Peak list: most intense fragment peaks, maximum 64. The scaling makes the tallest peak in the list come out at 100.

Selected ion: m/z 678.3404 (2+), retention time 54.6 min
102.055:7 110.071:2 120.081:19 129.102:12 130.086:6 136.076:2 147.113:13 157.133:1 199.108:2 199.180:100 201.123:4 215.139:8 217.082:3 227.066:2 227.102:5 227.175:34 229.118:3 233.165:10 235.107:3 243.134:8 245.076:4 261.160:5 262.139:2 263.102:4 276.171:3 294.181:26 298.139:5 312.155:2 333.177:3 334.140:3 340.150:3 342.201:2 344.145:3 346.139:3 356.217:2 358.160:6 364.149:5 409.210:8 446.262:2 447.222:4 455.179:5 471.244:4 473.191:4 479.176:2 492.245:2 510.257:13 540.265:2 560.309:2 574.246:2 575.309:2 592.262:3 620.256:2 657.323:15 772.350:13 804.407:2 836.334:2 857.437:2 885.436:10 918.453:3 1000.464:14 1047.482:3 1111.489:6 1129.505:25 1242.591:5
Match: LLEDLDFTDFK [confident]
Molecular formula: C63H94N12O21
Precursor error: +0.4 ppm
Species: Helicobacter pylori
Matched peaks: imm(E) 102.055 | imm(F) 120.081 | y1-H2O+ 129.102 | y1-NH3+ 130.086 | y1+ 147.113 | a2+ 199.180 | DL-CO internal 201.123 | LE-CO internal 215.139 | TD internal 217.082 | ED-H2O internal 227.066 | b2+ 227.175 | DL internal 229.118 | DF-CO internal 235.107 | LE internal 243.134 | ED internal 245.076 | DF internal 263.102 | y2-H2O+ 276.171 | y2+ 294.181 | LED-H2O internal 340.150 | DLD internal 344.145 | DFT-H2O internal 346.139 | b3+ 356.217 | LED internal 358.160 | DFT internal 364.149 | y3+ 409.210 | b4+ 471.244 | EDLD internal 473.191 | DFTD internal 479.176 | y4-H2O+ 492.245 | y4+ 510.257 | y5+ 657.323 | y6+ 772.350 | y7+ 885.436 | y8+ 1000.464 | y9-H2O+ 1111.489 | y9+ 1129.505 | y10+ 1242.591

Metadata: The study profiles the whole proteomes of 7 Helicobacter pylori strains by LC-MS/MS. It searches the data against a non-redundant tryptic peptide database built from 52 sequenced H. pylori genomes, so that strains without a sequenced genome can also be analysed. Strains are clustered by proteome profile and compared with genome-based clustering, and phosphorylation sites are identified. The sample: organism: Helicobacter pylori. Protease: trypsin.